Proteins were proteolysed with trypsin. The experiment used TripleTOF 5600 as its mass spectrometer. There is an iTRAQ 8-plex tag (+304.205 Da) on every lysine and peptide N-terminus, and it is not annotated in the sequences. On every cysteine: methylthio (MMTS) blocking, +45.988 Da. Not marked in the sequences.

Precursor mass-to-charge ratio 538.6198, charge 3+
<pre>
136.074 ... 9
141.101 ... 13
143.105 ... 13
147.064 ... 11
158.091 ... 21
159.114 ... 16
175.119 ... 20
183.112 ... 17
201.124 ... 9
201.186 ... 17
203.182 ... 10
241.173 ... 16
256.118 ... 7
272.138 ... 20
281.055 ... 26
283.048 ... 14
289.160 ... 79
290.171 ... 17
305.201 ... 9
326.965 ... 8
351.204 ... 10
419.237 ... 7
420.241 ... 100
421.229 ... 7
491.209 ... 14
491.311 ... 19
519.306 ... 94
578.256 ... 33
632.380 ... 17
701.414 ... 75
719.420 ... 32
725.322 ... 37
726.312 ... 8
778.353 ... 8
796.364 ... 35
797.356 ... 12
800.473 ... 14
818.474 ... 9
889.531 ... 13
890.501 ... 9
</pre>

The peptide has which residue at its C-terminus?
R, arginine.

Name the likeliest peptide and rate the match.
DVLSVAFSSDNR (99%)

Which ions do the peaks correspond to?
420.241  b1
519.306  b2
289.160  y2
701.414  b4-18
725.322  y6
796.364  y7
578.256  y5
719.420  b4
158.091  y1-17
272.138  y2-17
175.119  y1
491.311  a2
183.112  internal LS-18
632.380  b3
800.473  b5-18
889.531  b6
201.124  internal LS
778.353  y7-18